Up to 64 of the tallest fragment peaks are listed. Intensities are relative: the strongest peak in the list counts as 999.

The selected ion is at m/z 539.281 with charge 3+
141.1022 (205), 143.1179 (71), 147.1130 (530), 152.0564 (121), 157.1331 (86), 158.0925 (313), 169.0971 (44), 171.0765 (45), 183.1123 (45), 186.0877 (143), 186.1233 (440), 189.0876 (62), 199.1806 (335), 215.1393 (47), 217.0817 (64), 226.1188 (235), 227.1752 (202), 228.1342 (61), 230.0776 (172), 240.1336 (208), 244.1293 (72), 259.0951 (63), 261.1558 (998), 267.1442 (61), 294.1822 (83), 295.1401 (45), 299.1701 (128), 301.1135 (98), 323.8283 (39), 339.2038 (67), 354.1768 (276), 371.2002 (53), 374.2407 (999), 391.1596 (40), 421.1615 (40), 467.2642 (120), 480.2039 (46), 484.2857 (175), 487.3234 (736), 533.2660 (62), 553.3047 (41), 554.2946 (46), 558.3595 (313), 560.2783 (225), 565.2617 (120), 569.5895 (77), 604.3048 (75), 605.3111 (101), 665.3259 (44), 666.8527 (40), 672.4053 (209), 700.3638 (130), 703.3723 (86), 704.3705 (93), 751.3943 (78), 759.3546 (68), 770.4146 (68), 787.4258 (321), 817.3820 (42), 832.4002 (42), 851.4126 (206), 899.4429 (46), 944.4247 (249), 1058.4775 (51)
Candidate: NAK[+57.0215]LSEEDNAILNK
Probability: 85%
Could also be: other 15%
Elemental formula: C67H114N20O26
Monoisotopic mass: 1614.8213 Da
Explained intensity: 70%
Backbone bonds with an ion: 12 of 13
Species: Caenorhabditis elegans
Neutral mass: 1614.821 Da
Peak annotations:
141.1022 205 unknown
143.1179 71 unknown
147.1130 530 y1
152.0564 121 unknown
157.1331 86 unknown
158.0925 313 a2
169.0971 44 unknown
171.0765 45 unknown
183.1123 45 unknown
186.0877 143 b2
186.1233 440 unknown
189.0876 62 int(SE-28)
199.1806 335 int(IL-28)
215.1393 47 unknown
217.0817 64 int(SE)
226.1188 235 unknown
227.1752 202 int(IL)
228.1342 61 int(LN)
230.0776 172 int(DN)
240.1336 208 unknown
244.1293 72 y2-17
259.0951 63 int(EE)
261.1558 998 y2
267.1442 61 unknown
294.1822 83 unknown
295.1401 45 unknown
299.1701 128 int(NAI)
301.1135 98 int(DNA)
323.8283 39 unknown
339.2038 67 unknown
354.1768 276 b3-17
371.2002 53 b3
374.2407 999 y3
391.1596 40 unknown
421.1615 40 unknown
467.2642 120 b4-17
480.2039 46 unknown
484.2857 175 b4
487.3234 736 y4
533.2660 62 unknown
553.3047 41 b5-18
554.2946 46 b5-17
558.3595 313 y5
560.2783 225 unknown
565.2617 120 b10^2
569.5895 77 unknown
604.3048 75 unknown
605.3111 101 unknown
665.3259 44 unknown
666.8527 40 unknown
672.4053 209 y6
700.3638 130 b6
703.3723 86 unknown
704.3705 93 unknown
751.3943 78 y13^2
759.3546 68 unknown
770.4146 68 y7-17
787.4258 321 y7
817.3820 42 unknown
832.4002 42 unknown
851.4126 206 unknown
899.4429 46 y8-17
944.4247 249 b8
1058.4775 51 b9

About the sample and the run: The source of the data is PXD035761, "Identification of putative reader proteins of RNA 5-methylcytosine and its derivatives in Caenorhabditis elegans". The analysed material came from Caenorhabditis elegans. Sample details: material: whole worm lysate, RNA bait pulldown; time: gravid adult; medium: NGM plates with E. coli HB101. For digestion, trypsin was used. Instrument used: Q Exactive. Fragment peaks have been charge-reduced to 1+ wherever their charge could be determined.